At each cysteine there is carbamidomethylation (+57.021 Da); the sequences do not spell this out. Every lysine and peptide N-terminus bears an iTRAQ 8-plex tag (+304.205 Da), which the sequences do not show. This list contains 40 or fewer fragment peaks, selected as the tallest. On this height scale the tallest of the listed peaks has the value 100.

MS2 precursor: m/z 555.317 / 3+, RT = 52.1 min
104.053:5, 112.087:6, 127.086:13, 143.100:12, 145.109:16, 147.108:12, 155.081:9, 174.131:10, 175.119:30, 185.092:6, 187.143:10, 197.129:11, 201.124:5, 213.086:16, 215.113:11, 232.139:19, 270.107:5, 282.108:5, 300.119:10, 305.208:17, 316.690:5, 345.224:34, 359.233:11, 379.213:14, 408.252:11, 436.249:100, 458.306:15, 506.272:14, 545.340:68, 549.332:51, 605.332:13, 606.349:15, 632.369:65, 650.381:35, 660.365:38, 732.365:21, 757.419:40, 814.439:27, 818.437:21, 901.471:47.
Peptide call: MLTLSGPDSIIGR - 99%
PTMs: only the fixed ones
Monoisotopic mass: 1662.9281 Da
Matched intensity: 78%
Fragment ions:
b1	436.249
y5	545.340
b3-H2O	632.369
b2	549.332
y9	901.471
y7	757.419
y6	660.365
b3	650.381
y3	345.224
y1	175.119
y8	814.439
y2	232.139
int. PD	213.086
y4	458.306
y7++	379.213
int. GP-CO	127.086
y2-NH3	215.113
a1	408.252
int. PDS	300.119
int. GP	155.081
imm(R-NH3)	112.087
int. PD-CO	185.092
imm(M)	104.053
int. LS	201.124
int. PDS-H2O	282.108
int. GPD	270.107

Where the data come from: The proteins underwent trypsin digestion. Acquisition instrument: Q Exactive.